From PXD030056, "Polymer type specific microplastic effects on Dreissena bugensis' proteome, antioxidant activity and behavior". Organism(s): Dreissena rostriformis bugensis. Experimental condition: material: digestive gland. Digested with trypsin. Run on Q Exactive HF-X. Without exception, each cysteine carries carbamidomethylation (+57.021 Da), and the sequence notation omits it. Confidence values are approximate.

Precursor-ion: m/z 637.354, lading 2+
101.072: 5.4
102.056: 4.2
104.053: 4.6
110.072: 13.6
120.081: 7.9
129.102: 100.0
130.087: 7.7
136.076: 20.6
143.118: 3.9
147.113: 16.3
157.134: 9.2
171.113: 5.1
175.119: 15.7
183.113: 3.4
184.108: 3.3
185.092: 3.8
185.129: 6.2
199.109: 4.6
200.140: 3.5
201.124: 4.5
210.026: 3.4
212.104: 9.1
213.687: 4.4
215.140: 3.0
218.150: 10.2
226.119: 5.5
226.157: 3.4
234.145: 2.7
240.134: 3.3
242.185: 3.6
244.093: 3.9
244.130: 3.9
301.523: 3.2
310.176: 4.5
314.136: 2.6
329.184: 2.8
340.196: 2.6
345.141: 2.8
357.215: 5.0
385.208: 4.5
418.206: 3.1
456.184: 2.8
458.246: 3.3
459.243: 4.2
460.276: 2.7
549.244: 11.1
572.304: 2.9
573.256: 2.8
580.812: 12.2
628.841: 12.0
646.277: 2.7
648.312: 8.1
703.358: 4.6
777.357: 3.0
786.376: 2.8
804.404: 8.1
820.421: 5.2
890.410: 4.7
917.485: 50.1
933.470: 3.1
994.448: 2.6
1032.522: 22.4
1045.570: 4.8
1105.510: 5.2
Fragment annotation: y1 +K (147.113), y2 +A (218.150), y4 +LE (460.276), y6 +NE (703.358), y7 +T (804.404), y8 +L (917.485), y8(2+) (459.243), y9 +D (1032.522), y10(2+) +K (580.812), b2 +IK (242.185), b3 +D (357.215), y1-H2O (129.102), y1-NH3 (130.087), y2-H2O (200.140), y2-NH3 (201.124), y3-H2O (329.184), y5-NH3 (572.304), p-NH3(2+) (628.841), int TNE (345.141), immonium E (102.056)
Peptide matches: {"IKDLTNELEAK": "99%"}
Modifications: none | Intensity explained: 55% | Backbone bonds with an ion: 8 of 10 | Observed mass: 1272.693 Da